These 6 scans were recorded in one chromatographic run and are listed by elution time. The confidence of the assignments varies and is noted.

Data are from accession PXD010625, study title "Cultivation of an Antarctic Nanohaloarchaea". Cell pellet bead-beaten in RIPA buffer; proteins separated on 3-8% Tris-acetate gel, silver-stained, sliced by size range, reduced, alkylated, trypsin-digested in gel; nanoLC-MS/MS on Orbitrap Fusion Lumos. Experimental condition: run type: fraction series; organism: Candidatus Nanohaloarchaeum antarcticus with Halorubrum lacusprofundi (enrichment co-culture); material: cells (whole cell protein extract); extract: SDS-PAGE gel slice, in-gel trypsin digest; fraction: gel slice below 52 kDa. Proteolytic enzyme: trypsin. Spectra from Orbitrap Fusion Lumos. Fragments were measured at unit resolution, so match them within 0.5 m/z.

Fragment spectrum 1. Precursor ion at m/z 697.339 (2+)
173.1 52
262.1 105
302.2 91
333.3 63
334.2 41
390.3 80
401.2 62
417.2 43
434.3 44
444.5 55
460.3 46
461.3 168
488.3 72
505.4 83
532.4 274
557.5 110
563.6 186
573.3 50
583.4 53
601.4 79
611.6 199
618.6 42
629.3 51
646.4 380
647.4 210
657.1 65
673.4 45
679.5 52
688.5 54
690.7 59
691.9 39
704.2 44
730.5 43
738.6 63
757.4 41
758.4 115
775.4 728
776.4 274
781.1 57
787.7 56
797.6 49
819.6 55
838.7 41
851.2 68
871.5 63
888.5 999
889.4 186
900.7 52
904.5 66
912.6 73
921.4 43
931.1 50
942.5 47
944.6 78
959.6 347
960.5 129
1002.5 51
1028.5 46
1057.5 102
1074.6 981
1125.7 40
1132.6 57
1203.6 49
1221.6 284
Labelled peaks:
- y2 +SR, 262.1
- y3 +Q, 390.3
- y4 +A, 461.3
- y5 +A, 532.4
- y6 +N[Deamidated], 647.4
- y7 +E, 776.4
- y9 +AL, 960.5
- y10 +N, 1074.6
- y11 +F, 1221.6
- y11^2, 611.6
- b2 +AT, 173.1
- b4 +FN, 434.3
- b5 +A, 505.4
- b11, 1132.6
- y6-H2O, 629.3
- y7-H2O, 758.4
- y8-H2O, 871.5
- y9-H2O, 942.5
- y10-NH3, 1057.5
- y11-H2O, 1203.6
- b3-H2O, 302.2
- b4-NH3, 417.2
- b5-NH3, 488.3
- b6-NH3, 601.4
- parent-H2O^2, 688.5
Suggested sequence: ATFNALEN[Deamidated]AAQSR - likely; alternatively ATFN[Deamidated]ALENAAQSR - long shot
Positional isomers that this scan does not fully resolve.

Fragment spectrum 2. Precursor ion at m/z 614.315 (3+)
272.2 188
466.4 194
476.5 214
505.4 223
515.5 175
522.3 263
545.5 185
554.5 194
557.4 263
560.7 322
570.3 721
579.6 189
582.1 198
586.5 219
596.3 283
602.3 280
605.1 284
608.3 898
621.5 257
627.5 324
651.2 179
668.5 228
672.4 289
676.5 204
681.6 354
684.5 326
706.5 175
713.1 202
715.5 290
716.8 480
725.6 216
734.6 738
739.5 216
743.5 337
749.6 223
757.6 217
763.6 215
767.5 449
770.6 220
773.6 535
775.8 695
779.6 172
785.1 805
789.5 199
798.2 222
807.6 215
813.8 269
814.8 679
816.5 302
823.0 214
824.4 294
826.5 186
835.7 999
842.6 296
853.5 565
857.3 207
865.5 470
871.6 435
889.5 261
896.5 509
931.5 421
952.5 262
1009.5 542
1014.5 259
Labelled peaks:
- y4, 466.4
- y7 +DKD, 824.4
- y8 +K, 952.5
- y9^2 +W, 570.3
- y10^2 +D, 627.5
- y12^2 +TI, 734.6
- y13^2 +T, 785.1
- y14^2 +T, 835.7
- b3 +GLT, 272.2
- b11-H2O^2, 621.5
- b10-H2O^2 or y14^3, 557.4
- parent-H2O^3, 608.3
Suggested sequence: GLTTTIDWKDKDAYGR picked at isotope +1 - near certain

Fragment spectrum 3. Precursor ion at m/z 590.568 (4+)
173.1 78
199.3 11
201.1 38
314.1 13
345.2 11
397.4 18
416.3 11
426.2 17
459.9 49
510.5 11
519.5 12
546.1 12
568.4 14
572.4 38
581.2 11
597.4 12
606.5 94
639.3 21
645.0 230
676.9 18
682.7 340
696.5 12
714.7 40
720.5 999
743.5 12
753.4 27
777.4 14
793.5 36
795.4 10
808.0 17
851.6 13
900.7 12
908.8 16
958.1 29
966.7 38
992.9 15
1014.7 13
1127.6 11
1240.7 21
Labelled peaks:
- y7^2, 459.9
- y15^3, 606.5
- y16^2 +D, 966.7
- y16^3, 645.0
- y17^3 +L, 682.7
- b2 +TV, 201.1
- a2, 173.1
- y18^3 or b13^2, 720.5
Suggested sequence: TVLLDNAEAIREDFQQALRR picked at isotope +1 - near certain

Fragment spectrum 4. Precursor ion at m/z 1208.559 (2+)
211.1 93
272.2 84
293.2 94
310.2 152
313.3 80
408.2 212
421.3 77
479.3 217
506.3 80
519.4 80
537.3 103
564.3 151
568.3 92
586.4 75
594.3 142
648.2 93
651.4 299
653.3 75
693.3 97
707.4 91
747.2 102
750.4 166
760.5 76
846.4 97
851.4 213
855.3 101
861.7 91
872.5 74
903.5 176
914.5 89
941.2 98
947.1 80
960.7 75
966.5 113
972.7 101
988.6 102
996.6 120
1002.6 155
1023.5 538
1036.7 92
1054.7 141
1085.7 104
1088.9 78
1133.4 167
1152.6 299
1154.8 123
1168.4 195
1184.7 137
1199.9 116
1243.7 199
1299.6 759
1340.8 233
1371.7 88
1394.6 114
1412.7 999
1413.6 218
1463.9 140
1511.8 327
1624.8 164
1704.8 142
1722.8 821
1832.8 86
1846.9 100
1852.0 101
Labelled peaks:
- y3 +C[Carbamidomethyl]TK, 408.2
- y4 +A, 479.3
- y5 +D, 594.3
- y6 +G, 651.4
- y7 +V, 750.4
- y8 +T, 851.4
- y9 +D, 966.5
- y10 +G, 1023.5
- y11 +E, 1152.6
- y12 +F, 1299.6
- y13 +L, 1412.7
- y14 +V, 1511.8
- y15 +L, 1624.8
- y16^2 +P, 861.7
- b3 +GVD, 272.2
- b5 +YE, 564.3
- b6 +E, 693.3
- b8 +PL, 903.5
- b9 +V, 1002.6
- y13-H2O, 1394.6
- y16-NH3, 1704.8
- y13+i, 1413.6
Suggested sequence: GVDYEEPLVLFEGDTVGDAC[Carbamidomethyl]TK picked at isotope +2 - near certain

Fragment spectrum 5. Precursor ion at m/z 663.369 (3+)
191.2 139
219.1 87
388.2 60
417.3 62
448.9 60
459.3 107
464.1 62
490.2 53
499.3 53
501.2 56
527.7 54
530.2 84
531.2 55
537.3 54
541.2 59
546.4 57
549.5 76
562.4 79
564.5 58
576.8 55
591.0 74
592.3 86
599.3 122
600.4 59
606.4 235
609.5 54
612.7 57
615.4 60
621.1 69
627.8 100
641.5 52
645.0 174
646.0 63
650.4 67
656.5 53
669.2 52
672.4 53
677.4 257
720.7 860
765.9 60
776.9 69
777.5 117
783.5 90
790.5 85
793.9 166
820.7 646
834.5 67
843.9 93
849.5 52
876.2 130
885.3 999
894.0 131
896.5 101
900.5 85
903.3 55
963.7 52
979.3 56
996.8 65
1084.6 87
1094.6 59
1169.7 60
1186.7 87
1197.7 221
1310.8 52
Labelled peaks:
- y4, 388.2
- y5 +A, 459.3
- y6 +F, 606.4
- y7 +A, 677.4
- y8 +I, 790.5
- y11 +PWL, 1186.7
- y13^2 +PR, 720.7
- y15^2 +SL, 820.7
- y16^2 +E, 885.3
- b2 +AF, 219.1
- b9, 1084.6
- b10 +L, 1197.7
- b10^2, 599.3
- b11 +I, 1310.8
- y16-H2O^2, 876.2
- b7-H2O, 783.5
- a2, 191.2
Suggested sequence: AFESLPRPWLIAFAAAAR picked at isotope +1 - near certain

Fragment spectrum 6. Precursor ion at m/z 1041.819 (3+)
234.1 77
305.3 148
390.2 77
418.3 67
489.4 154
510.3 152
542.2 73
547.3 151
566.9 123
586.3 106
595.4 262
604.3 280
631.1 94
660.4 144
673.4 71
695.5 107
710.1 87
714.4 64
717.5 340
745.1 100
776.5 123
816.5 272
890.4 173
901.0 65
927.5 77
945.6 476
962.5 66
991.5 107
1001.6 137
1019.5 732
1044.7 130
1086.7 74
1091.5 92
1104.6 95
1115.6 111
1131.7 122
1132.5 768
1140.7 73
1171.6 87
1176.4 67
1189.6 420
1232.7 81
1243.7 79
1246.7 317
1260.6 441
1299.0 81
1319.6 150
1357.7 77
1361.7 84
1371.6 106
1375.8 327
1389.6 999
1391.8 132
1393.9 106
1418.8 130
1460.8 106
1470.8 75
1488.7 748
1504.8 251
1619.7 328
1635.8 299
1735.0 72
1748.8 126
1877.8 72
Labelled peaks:
- y2 +SK, 234.1
- y3 +A, 305.3
- y4 +L, 418.3
- y5 +A, 489.4
- y7 +LD, 717.5
- y8 +V, 816.5
- y9 +E, 945.6
- y10 +V, 1044.7
- y11 +S, 1131.7
- y12 +D, 1246.7
- y13 +E, 1375.8
- y14 +E, 1504.8
- y15 +M, 1635.8
- y16 +V, 1735.0
- b6, 547.3
- b9 +GGD, 776.5
- b10 +N, 890.4
- b11 +E, 1019.5
- b11^2, 510.3
- b12 +L, 1132.5
- b13 +G, 1189.6
- b13^2, 595.4
- b14^2 +A, 631.1
- b15 +E, 1389.6
- b15^2, 695.5
- b16 +V, 1488.7
- b16^2, 745.1
- b17 +M, 1619.7
- b18 +E, 1748.8
- b19 +E, 1877.8
- y9-H2O, 927.5
- y13-H2O, 1357.7
- b13-H2O, 1171.6
- b14-NH3, 1243.7
- b15-H2O, 1371.6
- b16-H2O, 1470.8
- a11, 991.5
- a12, 1104.6
- a15, 1361.7
- a16, 1460.8
- b7-H2O or y6-H2O, 586.3
- y6 or b7, 604.3
Suggested sequence: VN[Ammonia-loss]GHGVGGDNELGAEVMEEDSVEVLDALASK - toss-up; alternatively VNGHGVGGDN[Ammonia-loss]ELGAEVMEEDSVEVLDALASK - long shot
Positional isomers that this scan does not fully resolve.